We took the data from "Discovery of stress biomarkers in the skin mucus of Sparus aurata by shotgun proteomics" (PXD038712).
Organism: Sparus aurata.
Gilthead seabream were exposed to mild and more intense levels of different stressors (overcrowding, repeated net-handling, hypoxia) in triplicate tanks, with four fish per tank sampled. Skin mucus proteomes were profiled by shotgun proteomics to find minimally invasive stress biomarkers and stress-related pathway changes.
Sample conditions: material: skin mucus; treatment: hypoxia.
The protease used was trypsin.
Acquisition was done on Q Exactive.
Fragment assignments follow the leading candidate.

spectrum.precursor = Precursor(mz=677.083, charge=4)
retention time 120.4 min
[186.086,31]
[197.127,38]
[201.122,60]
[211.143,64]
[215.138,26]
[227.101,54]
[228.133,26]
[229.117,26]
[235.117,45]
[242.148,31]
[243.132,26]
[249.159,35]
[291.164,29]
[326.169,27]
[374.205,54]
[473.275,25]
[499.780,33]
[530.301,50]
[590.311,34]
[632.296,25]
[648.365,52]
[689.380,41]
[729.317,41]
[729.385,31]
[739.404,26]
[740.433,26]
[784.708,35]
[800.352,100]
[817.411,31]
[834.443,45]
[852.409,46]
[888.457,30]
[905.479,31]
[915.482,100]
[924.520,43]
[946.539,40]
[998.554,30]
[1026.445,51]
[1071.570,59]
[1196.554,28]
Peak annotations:
228.133 → a3
499.780 → y8++
817.411 → y22+++
852.409 → y14++
998.554 → y8
1196.554 → b13-H2O
Sequence: ASPVGGAVEPHPDYSQDPFHMVLVR 60%